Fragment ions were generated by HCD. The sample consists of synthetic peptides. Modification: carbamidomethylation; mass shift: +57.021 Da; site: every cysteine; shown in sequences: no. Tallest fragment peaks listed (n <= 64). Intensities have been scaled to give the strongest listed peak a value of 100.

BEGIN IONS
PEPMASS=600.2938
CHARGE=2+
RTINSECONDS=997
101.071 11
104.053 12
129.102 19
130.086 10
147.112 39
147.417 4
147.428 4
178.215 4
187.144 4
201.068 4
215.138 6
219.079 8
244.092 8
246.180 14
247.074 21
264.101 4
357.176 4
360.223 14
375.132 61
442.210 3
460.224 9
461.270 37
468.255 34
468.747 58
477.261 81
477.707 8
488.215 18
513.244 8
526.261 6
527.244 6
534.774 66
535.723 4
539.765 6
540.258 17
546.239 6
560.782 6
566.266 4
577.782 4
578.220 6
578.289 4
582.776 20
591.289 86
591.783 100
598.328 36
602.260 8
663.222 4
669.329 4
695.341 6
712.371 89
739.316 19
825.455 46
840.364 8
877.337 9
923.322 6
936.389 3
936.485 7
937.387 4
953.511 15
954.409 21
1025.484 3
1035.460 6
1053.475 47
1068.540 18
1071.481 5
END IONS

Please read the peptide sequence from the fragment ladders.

Given a precursor m/z of 600.2938 and a charge of 2+, the neutral mass equals 1198.573 Da.

With water plus a proton (19.018) as the starting point, the y ladder from the C-terminus reads:
y1 147.112: +128.094 = K
y2 246.180: +99.068 = V
y3 360.223: +114.043 = N
y4 461.270: +101.047 = T
y5 598.328: +137.058 = H
y6 712.371: +114.043 = N
y7 825.455: +113.084 = L/I
y8 953.511: +128.056 = Q
y9 1068.540: +115.029 = D
MH+ - last y ion: 131.04 = M

Reading from the N-terminal end, the b series starts at a proton (1.007):
b2 247.074: +246.067 = a gap consistent with D + M
b3 375.132: +128.058 = Q
b4 488.215: +113.083 = L/I
b5 602.260: +114.045 = N
b6 739.316: +137.056 = H
b7 840.364: +101.048 = T
b8 954.409: +114.045 = N
b9 1053.475: +99.066 = V
From the final b ion to the whole peptide (MH+ minus water): 128.09 = K

The matching sequence is MDQINHTNVK, which has a calculated mass of 1198.576 Da. Caveat: nothing in these steps tells L from I.

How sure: 99%
Ion assignments: Q immonium (101.071), M immonium (104.053), y1-18 (129.102), y1-17 (130.086), y1 (147.112), a2 (219.079), int. DQ (244.092), y2 (246.180), b2 (247.074), int. DQI (357.176), y3 (360.223), b3 (375.132), a4 (460.224), y4 (461.270), y8-18^2+ (468.255), y8-17^2+ (468.747), y8^2+ (477.261), b8^2+ (477.707), b4 (488.215), y9-17^2+ (526.261), b9^2+ (527.244), y9^2+ (534.774), parent-18^2+ (591.289), parent-17^2+ (591.783), y5 (598.328), b5 (602.260), y6-17 (695.341), y6 (712.371), b6 (739.316), y7 (825.455), b7 (840.364), b8-18 (936.389), y8-17 (936.485), b8-17 (937.387), y8 (953.511), b8 (954.409), a9 (1025.484), b9-18 (1035.460), b9 (1053.475), y9 (1068.540)